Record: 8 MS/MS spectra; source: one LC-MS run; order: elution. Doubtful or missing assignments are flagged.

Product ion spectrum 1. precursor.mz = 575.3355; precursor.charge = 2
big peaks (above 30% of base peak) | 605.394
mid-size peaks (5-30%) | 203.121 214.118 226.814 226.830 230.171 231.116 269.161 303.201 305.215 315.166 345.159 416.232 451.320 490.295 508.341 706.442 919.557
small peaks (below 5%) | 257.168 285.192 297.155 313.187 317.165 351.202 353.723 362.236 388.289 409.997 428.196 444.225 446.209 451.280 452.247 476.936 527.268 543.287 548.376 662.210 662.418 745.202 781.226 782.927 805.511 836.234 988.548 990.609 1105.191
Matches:
1. MVGGVTPGK[TMTpro] - 0.99
Protein match: Succinate--CoA ligase [ADP-forming] subunit alpha (sucD, Q6MGW0)
Precursor neutral mass: 1148.656 Da
Fragment annotation: 203.121 is a2 | 214.118 is internal VGG | 231.116 is b2 | 305.215 is intact tag | 313.187 is internal VGGV | 315.166 is internal GGVT | 317.165 is a4 | 345.159 is b4 | 353.723 is y4^2 | 416.232 is a5 | 444.225 is b5 | 451.320 is y1 | 508.341 is y2 | 527.268 is b6-H2O | 605.394 is y3 | 706.442 is y4 | 805.511 is y5 | 919.557 is y7

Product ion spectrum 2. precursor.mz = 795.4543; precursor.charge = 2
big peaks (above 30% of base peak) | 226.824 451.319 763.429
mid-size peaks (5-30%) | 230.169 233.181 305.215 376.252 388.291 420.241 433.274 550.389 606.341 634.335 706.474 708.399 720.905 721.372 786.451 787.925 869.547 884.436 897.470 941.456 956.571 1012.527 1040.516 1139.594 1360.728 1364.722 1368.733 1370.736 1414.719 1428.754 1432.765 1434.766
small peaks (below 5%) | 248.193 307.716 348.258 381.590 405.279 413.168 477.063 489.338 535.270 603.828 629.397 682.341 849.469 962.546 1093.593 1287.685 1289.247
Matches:
1. [TMTpro]-DS[Formyl]VSYGVVK[TMTpro] - 0.90
Precursor neutral mass: 1588.894 Da
Fragment annotation: 305.215 is intact tag | 420.241 is b1 | 451.319 is y1 | 535.270 is b2 | 550.389 is y2 | 606.341 is a3 | 634.335 is b3 | 706.474 is y4 | 721.372 is b4 | 786.451 is parent-H2O^2 | 869.547 is y5 | 884.436 is b5 | 941.456 is b6 | 956.571 is y6 | 1012.527 is a7 | 1040.516 is b7 | 1139.594 is b8

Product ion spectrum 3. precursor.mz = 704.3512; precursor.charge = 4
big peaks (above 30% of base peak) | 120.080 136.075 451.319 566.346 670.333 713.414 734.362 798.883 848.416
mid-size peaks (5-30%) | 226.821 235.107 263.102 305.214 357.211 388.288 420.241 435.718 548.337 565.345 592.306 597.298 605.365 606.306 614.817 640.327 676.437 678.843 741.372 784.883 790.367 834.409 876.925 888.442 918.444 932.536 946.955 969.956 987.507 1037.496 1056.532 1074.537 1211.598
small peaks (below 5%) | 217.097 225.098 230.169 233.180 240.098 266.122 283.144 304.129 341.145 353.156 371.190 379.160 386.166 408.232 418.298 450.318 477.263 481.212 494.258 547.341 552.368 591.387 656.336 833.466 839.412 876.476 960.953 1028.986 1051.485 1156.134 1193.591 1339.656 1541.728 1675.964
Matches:
1. [TMTpro]-DGYTFVSHQQEVGT[Formyl]GYFDK[TMTpro] - 0.85
Precursor neutral mass: 2813.376 Da
Fragment annotation: 120.080 is Imm-F | 136.075 is Imm-Y | 225.098 is internal SH | 235.107 is internal FD-CO | 263.102 is internal FD | 266.122 is internal HQ | 305.214 is intact tag | 353.156 is internal SHQ | 357.211 is y3^2 | 386.166 is internal QQE | 420.241 is b1 | 451.319 is y1 | 477.263 is b2 | 481.212 is internal SHQQ | 548.337 is y2-H2O | 566.346 is y2 | 597.298 is b8-H2O^2 | 606.306 is b8^2 | 640.327 is b3 | 670.333 is b9^2 | 713.414 is y3 | 734.362 is b10^2 | 741.372 is b4 | 790.367 is b11-NH3^2 | 798.883 is b11^2 | 839.412 is b12-H2O^2 | 848.416 is b12^2 | 876.476 is y4 | 876.925 is b13^2 | 888.442 is b5 | 960.953 is b15-H2O^2 | 969.956 is b15^2 | 987.507 is b6 | 1051.485 is b16^2 | 1056.532 is b7-H2O | 1074.537 is b7 | 1193.591 is b8-H2O | 1211.598 is b8 | 1339.656 is b9

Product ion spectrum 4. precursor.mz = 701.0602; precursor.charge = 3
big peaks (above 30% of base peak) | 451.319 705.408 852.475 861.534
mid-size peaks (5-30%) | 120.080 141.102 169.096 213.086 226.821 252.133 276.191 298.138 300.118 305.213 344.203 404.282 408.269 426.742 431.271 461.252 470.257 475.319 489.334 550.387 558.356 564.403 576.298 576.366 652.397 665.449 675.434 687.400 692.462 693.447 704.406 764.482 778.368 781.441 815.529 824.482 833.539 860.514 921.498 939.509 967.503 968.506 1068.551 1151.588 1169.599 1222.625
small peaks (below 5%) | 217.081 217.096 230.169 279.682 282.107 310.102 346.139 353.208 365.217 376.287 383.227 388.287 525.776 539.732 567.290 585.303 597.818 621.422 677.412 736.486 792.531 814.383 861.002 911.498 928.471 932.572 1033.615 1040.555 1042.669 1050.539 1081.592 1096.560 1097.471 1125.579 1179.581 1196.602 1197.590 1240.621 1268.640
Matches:
1. [TMTpro]-VATEFSETAPAT[Formyl]LK[TMTpro] - 0.90
Precursor neutral mass: 2100.159 Da
Fragment annotation: 120.080 is Imm-F | 141.102 is internal AP-CO | 169.096 is internal AP | 217.081 is internal SE | 298.138 is internal PAT[Formyl] | 305.213 is intact tag | 376.287 is a1 | 404.282 is b1 | 431.271 is y5^2 | 451.319 is y1 | 475.319 is b2 | 558.356 is b3-H2O | 564.403 is y2 | 576.366 is b3 | 675.434 is y3-H2O | 677.412 is a4 | 687.400 is b4-H2O | 693.447 is y3 | 705.408 is b4 | 764.482 is y4 | 824.482 is a5 | 852.475 is b5 | 861.534 is y5 | 921.498 is b6-H2O | 932.572 is y6 | 939.509 is b6 | 1033.615 is y7 | 1040.555 is a7 | 1050.539 is b7-H2O | 1068.551 is b7 | 1151.588 is b8-H2O | 1169.599 is b8 | 1222.625 is b9-H2O

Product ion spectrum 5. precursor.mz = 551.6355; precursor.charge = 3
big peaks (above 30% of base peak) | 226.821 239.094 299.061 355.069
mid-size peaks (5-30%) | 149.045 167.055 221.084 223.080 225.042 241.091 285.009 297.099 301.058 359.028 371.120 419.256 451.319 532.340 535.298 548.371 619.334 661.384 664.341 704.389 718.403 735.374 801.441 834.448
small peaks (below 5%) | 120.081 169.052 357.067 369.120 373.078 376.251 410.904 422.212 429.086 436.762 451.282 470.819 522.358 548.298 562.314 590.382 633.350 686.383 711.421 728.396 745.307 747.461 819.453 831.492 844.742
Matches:
1. [TMTpro]-NIEGTVAEIGW[Trp->Kynurenin]R - 0.40
Precursor neutral mass: 1651.885 Da
Fragment annotation: 419.256 is b1 | 422.212 is y3 | 532.340 is b2 | 535.298 is y4 | 661.384 is b3 | 664.341 is y5 | 718.403 is b4 | 735.374 is y6 | 801.441 is b5-H2O | 819.453 is b5 | 834.448 is y7

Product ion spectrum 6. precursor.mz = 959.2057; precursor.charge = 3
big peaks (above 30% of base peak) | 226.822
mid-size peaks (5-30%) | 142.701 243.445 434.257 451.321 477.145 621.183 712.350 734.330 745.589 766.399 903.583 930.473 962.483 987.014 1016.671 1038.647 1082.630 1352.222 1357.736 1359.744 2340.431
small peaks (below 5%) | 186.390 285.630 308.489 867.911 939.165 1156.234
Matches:
1. [TMTpro]-EYDHIK[TMTpro]DVNDLPELLK[TMTpro] and a sodium ion in place of a proton (+21.982 Da), position not fixed by the fragments - 0.40
Precursor neutral mass: 2874.595 Da
Fragment annotation: 434.257 is b1 | 451.321 is y1 | 712.350 is b3 | 766.399 is b7^2 | 903.583 is y5 | 930.473 is b10^2 | 962.483 is b5 | 987.014 is b11^2 | 1016.671 is y6 | 1082.630 is y13^2

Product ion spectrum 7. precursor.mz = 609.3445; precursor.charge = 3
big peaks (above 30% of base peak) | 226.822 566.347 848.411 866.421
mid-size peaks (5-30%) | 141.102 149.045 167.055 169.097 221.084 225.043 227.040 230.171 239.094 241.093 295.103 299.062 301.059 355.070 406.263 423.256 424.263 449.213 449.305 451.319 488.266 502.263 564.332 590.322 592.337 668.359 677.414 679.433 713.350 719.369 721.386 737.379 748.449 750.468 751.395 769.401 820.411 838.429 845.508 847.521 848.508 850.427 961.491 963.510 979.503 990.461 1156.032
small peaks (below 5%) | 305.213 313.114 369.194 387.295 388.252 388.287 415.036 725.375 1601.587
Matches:
1. [TMTpro]-TW[Oxidation]EEIPALDK[TMTpro] - 0.70
Precursor neutral mass: 1825.012 Da
Fragment annotation: 305.213 is intact tag | 406.263 is b1 | 424.263 is y5^2 | 451.319 is y1 | 566.347 is y2 | 590.322 is b2-H2O | 679.433 is y3 | 719.369 is b3-H2O | 737.379 is b3 | 750.468 is y4 | 838.429 is a4 | 847.521 is y5 | 848.411 is b4-H2O | 866.421 is b4 | 961.491 is b5-H2O | 979.503 is b5

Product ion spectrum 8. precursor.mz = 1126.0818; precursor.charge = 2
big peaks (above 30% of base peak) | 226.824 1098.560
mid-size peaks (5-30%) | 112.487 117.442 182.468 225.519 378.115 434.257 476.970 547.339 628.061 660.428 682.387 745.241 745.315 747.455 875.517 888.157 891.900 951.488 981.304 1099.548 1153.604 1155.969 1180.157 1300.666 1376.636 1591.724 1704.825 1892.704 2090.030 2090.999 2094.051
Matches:
1. [TMTpro]-ELLSQYDFPGDDT[Dehydrated]PIVR - 0.45
2. [TMTpro]-ELLSQYDFPGDD[Dehydrated]TPIVR - 0.40
The doubt is over which residue is modified.
Precursor neutral mass: 2250.149 Da
Fragment annotation, taking the likeliest candidate: 434.257 is b1 | 547.339 is b2 | 660.428 is b3 | 682.387 is y6 | 747.455 is b4 | 875.517 is b5 | 951.488 is y9 | 1098.560 is y10 | 1153.604 is b7 | 1300.666 is b8 | 1376.636 is y12 | 1591.724 is y14 | 1704.825 is y15

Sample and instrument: Protein cleavage by trypsin. Recorded on Orbitrap Fusion Lumos.